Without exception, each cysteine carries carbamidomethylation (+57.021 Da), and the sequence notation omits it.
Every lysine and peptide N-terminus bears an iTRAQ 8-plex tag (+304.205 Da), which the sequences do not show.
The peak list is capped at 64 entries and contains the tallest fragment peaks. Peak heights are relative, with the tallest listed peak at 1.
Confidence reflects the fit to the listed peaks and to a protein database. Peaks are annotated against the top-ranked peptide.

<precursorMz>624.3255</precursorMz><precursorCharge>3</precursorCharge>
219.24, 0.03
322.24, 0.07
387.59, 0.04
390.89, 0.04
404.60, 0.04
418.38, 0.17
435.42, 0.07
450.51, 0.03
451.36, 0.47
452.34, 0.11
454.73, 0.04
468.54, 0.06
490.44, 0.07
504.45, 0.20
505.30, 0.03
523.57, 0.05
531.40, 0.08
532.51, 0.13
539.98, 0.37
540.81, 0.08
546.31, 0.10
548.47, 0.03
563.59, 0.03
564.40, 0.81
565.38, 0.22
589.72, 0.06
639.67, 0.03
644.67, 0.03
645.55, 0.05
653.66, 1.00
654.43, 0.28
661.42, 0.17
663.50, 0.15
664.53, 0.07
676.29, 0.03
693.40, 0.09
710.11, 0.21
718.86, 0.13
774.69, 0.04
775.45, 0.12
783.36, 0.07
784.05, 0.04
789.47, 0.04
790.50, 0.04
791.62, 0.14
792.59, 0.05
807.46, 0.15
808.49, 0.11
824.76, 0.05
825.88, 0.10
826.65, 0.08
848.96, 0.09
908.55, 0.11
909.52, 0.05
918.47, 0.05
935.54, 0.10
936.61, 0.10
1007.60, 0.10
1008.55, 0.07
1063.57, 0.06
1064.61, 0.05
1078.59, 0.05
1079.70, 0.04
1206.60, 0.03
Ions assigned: 322.24 -> y2, 435.42 -> y3, 564.40 -> y4, 693.40 -> y5, 807.46 -> y6, 935.54 -> y7, 468.54 -> y7++, 1063.57 -> y8, 532.51 -> y8++, 663.50 -> y10++, 418.38 -> b1, 661.42 -> b3, 775.45 -> b10++, 848.96 -> b11++, 789.47 -> y6-H2O, 645.55 -> b8-H2O++, 710.11 -> b9-H2O++, 908.55 -> a5, 546.31 -> y4-H2O or b2, 565.38 -> y4 iso1
Best hit: IQDFQQNEELFR - 99%
Elemental formula: C76[13C]7H127N22[15N]O26
Monoisotopic mass: 1869.9528 Da
Precursor mass error: +1.0 ppm
Share of listed intensity explained: 39%
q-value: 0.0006
Source protein: Phytanoyl-CoA dioxygenase, peroxisomal (Phyh, P57093)
Stretches of unproven order: none

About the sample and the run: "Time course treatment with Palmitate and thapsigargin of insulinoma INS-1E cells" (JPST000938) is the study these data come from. The biological material was derived from Rattus rattus. The sample was digested using trypsin. Setup: LTQ Orbitrap Velos, CID. Fragment tolerance: 0.5 m/z.